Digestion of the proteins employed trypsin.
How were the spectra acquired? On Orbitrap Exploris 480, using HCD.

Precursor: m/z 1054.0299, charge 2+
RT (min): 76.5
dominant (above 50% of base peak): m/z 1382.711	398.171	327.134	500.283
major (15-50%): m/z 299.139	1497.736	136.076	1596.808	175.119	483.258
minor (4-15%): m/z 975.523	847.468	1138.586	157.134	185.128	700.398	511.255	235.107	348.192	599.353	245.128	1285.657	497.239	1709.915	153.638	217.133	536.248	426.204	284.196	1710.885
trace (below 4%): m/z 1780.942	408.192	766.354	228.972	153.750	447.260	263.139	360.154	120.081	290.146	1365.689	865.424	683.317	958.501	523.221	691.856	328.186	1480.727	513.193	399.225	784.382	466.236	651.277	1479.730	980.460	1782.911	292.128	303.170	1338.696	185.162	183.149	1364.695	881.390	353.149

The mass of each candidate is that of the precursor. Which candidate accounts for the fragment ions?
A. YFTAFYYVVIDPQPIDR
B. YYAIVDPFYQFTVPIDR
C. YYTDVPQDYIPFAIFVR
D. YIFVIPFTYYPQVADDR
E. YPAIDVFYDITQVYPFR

Candidate B, YYAIVDPFYQFTVPIDR.

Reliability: almost certain, 99%
Peak assignments: 1382.711 -> y11, 398.171 -> b3, 327.134 -> b2, 500.283 -> y4, 299.139 -> a2, 1497.736 -> y12, 136.076 -> Imm-Y, 1596.808 -> y13, 175.119 -> y1, 483.258 -> y4-NH3, 975.523 -> y8, 847.468 -> y7, 1138.586 -> y9, 157.134 -> internal AI-CO, 185.128 -> internal AI, 700.398 -> y6, 511.255 -> b4, 235.107 -> internal YA, 348.192 -> internal YAI, 599.353 -> y5, 245.128 -> internal PF, 1285.657 -> y10, 217.133 -> internal PF-CO, 536.248 -> internal PFYQ, 284.196 -> internal AIV, 1780.942 -> y15, 408.192 -> internal PFY, 447.260 -> internal YAIV, 360.154 -> internal DPF, 120.081 -> Imm-F, 290.146 -> y2, 1365.689 -> y11-NH3, 683.317 -> internal PFYQF, 958.501 -> y8-NH3, 523.221 -> internal DPFY, 691.856 -> y11^2, 328.186 -> internal IVD, 1480.727 -> y12-H2O M+1, 399.225 -> internal AIVD, 1479.730 -> y12-H2O, 292.128 -> internal YQ, 1364.695 -> y11-H2O